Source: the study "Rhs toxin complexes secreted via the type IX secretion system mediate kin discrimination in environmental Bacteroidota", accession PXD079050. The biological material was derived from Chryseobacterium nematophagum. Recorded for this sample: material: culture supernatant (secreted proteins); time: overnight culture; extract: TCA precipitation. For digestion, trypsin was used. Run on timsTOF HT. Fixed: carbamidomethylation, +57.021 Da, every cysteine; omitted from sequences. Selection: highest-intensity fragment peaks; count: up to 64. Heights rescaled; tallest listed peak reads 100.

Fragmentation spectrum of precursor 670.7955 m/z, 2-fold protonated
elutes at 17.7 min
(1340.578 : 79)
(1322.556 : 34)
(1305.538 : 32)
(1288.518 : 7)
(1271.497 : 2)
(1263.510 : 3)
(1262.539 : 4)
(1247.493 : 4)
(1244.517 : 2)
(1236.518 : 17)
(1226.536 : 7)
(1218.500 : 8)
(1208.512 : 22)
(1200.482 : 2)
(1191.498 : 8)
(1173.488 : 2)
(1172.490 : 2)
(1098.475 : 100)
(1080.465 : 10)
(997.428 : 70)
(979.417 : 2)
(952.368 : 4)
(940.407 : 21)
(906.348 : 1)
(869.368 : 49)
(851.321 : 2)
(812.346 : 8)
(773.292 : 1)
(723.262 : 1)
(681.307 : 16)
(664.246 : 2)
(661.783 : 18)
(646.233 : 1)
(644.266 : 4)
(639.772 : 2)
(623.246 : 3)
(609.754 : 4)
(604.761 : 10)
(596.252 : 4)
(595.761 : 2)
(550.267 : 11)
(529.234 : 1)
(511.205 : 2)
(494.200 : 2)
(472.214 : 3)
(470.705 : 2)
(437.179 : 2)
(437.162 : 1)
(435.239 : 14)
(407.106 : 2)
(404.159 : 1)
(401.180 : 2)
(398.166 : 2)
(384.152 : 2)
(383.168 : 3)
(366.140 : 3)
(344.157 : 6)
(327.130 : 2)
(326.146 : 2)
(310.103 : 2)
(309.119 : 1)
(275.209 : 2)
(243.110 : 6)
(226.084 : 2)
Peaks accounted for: {"y2": 275.21, "y3": 435.24, "y4": 550.27, "y5": 681.31, "y6": 812.35, "y7": 869.37, "y8": 940.41, "y8^2": 470.71, "y9": 997.43, "y10": 1098.48, "y11": 1226.54, "b2": 243.11, "b3": 344.16, "b4": 401.18, "b5": 472.21, "b6": 529.23, "b9": 906.35, "y6-17^2": 398.17, "y9-18": 979.42, "y10-18": 1080.47, "y11-18^2": 604.76, "b2-17": 226.08, "b3-18": 326.15, "b3-17": 327.13, "b4-18": 383.17, "b4-17": 384.15, "precursor-18^2": 661.78, "precursor": 1340.58, "int(DCK)": 404.16, "int(MDC)": 407.11}
Best candidate: NQTGAGMMDCKK
Est. probability: 99%
Mass error: +6.1 ppm
Explained intensity: 71%
Protein match: Elongation factor Ts (tsf, A0A3M7L7Q4)
Position in protein: 14-25
Neutral mass: 1339.576 Da
Order not fixed by the main ion series: none